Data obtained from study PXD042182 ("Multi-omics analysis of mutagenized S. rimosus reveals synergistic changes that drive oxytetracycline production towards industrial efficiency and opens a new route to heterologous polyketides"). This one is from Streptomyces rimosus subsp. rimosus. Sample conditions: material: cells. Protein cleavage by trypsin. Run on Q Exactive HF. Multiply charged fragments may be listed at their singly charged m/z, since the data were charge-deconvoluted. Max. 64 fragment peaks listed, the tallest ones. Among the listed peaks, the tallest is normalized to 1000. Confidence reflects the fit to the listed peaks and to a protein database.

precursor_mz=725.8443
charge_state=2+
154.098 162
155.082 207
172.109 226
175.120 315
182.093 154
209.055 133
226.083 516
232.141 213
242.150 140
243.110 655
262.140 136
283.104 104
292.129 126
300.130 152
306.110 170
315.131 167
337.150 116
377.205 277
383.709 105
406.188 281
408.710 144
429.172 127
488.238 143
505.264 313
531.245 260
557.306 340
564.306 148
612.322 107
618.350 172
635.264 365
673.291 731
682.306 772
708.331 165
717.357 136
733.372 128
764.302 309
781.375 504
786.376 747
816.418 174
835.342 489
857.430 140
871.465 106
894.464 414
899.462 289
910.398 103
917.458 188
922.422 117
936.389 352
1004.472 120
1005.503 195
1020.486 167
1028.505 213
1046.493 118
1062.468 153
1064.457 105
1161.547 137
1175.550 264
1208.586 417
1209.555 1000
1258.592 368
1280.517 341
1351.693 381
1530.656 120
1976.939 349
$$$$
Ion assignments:
- 682.306: y5
- 910.398: y7 +NN
- 1209.555: y10 +GLE
- 242.150: b2 +LQ
- 1175.550: b10
Peptide: LQGLENNDYQEK (fairly confident)
Theoretical neutral mass: 1449.6736 Da
Explained intensity: 14%
Taxon: Streptomyces rimosus
Neutral mass: 1449.674 Da
Stretches of unproven order: L1-Q2, G3-E5, D8-Q10, E11-K12